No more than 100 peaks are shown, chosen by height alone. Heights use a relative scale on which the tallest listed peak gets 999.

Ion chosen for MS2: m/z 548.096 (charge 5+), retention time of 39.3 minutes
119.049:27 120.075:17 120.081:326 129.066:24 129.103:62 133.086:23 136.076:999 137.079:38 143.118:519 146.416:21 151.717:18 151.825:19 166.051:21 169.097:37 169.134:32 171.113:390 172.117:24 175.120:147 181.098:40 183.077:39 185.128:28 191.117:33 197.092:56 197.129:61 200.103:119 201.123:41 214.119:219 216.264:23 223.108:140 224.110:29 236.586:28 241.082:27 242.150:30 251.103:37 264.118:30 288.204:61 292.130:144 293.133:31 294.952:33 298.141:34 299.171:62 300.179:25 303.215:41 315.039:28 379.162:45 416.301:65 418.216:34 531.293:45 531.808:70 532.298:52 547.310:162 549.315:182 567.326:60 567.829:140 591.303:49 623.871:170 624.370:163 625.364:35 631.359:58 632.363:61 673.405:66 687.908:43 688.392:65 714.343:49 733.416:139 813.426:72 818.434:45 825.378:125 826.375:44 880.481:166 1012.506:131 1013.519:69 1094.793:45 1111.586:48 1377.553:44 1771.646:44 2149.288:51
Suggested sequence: VAQGIREEEVSYQLAFNKQELRK picked at isotope +1
How sure: fairly high, 90%
Mods: none; Cleavages seen: 11 of 22; Source protein: Exocyst complex component 1 (EXOC1, Q9NV70); Residues: 789-811; Species: Homo sapiens; Neutral mass: 2735.444 Da (M+1 peak); Residues the ladder does not order: V1-A2, G4-E9, S11-Y12, F16-K18, Q19-E20, R22-K23
Fragment annotation: 120.081 imm F, 129.103 y1-H2O, 136.076 imm Y, 137.079 imm Y+i, 143.118 a2, 171.113 b2, 172.117 b2+i, 185.128 int. LA, 200.103 int. AQ, 223.108 int. SY-CO, 224.110 int. SY-CO+i, 242.150 int. QL, 251.103 int. SY, 292.130 int. YQ, 293.133 int. YQ+i, 299.171 b3, 303.215 y2, 379.162 int. SYQ, 416.301 y3, 531.808 y8(2+), 567.326 y9(2+), 567.829 y9(2+)+i, 591.303 b11-NH3(2+), 623.871 y10(2+), 624.370 y10(2+)+i, 673.405 y5, 687.908 y11(2+), 1012.506 b9, 1111.586 b10

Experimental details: The sample material stems from Homo sapiens. The proteins were cleaved with trypsin. Frag. method: HCD.